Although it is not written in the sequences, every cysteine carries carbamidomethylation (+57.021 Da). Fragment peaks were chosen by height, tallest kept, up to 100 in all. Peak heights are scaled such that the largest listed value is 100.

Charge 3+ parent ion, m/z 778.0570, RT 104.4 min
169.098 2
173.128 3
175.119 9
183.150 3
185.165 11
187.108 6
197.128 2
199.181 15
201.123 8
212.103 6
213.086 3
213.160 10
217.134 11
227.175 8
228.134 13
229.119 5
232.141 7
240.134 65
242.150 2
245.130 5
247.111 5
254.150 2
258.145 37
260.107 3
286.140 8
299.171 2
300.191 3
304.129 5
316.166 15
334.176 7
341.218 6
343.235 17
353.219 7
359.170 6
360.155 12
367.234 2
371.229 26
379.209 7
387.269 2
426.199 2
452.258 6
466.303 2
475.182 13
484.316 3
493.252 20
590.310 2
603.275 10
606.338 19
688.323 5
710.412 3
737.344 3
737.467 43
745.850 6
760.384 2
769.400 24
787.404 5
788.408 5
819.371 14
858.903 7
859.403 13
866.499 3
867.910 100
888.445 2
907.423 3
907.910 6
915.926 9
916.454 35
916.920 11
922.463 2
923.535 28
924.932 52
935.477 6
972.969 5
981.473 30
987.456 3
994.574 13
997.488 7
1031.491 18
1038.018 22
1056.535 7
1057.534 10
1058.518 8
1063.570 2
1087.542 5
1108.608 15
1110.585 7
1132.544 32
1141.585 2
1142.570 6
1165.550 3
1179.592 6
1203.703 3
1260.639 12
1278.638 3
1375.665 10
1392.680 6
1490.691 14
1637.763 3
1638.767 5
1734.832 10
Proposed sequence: ASVIINPFDDKTDFYLNFGR (75%) or ASVILNPFDDKTDFYLNFGR (20%)
Leucine and isoleucine cannot be told apart here.
Observed mass: 2331.149 Da
Annotation for the first candidate: SV-18 internal (169.098); y1 (175.119); VI-28 internal (185.165); SV internal (187.108); II-28 internal (199.181); NP internal (212.103); VI internal (213.160); PF-28 internal (217.134); II internal (227.175); IN internal (228.134); y2 (232.141); b3-18 (240.134); PF internal (245.130); b3 (258.145); SVI internal (300.191); IIN internal (341.218); a4 (343.235); b4-18 (353.219); NPF internal (359.170); PFD internal (360.155); b4 (371.229); y3 (379.209); b5-18 (466.303); PFDD internal (475.182); b5 (484.316); y4 (493.252); PFDDK internal (603.275); y5 (606.338); y12^2 (745.850); y6 (769.400); y14-18^2 (858.903); y14-17^2 (859.403); y14^2 (867.910); y15-18^2 (915.926); y15^2 (924.932); y16-17^2 (972.969); y16^2 (981.473); y8 (1031.491); y17^2 (1038.018); y18^2 (1087.542); y9 (1132.544); y10 (1260.639); y11 (1375.665); y12 (1490.691); y13 (1637.763); y13 M+1 (1638.767)

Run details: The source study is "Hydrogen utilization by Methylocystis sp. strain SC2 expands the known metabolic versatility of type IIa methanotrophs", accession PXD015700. The sample is from Methylocystis hydrogenophila. The sample: strain: SC2; material: cells. Digestion protease: trypsin. Instrument = Q Exactive.